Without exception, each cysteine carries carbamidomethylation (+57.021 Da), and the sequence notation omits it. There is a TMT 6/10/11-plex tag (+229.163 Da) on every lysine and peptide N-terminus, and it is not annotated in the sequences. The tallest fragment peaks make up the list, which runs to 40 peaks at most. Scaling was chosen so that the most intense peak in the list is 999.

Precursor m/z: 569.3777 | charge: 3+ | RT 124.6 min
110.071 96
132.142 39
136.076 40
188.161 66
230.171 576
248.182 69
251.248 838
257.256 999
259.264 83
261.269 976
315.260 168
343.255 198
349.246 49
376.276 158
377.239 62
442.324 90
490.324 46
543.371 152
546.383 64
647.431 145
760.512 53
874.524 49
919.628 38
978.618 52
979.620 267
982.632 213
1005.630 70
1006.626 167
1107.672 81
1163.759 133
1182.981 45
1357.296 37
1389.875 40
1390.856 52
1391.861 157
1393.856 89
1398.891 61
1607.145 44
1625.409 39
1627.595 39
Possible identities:
1) LVTPFSVKK: 90%
Modified residues: only the fixed ones; Elemental formula: C73[13C]12H143N14[15N]3O18; Monoisotopic mass: 1705.1111 Da; Precursor error: +0.1 ppm; Matched intensity: 24%; Backbone bonds with an ion: 6 of 8; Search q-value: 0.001; Source protein: Dolichyl-diphosphooligosaccharide--protein glycosyltransferase subunit 1 (MGAL_10B066712, A0A8B6DCU4); Protein positions: 79-87; Observed mass: 1705.111 Da; Stretches of unproven order: P4-F5, V7-K8
Explained peaks: 230.17 = intact tag, 315.26 = a1, 343.26 = b1, 376.28 = y1, 442.32 = b2, 543.37 = b3, 874.52 = b6, 919.63 = y4, 1163.76 = y6

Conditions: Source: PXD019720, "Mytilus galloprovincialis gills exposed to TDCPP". The sample was taken from Mytilus galloprovincialis. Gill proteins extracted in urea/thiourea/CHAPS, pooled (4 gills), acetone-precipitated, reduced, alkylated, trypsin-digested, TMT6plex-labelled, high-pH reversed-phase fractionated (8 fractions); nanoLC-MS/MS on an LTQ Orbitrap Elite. Sample details: run type: fraction series; material: gills; mixed conditions: control, solvent control (acetone) and TDCPP 10 µg/L at 7 and 28 days; extract: high pH reversed-phase peptide fraction; fraction: fraction 8. The proteins had been digested by trypsin. Instrument of acquisition: LTQ Orbitrap Elite.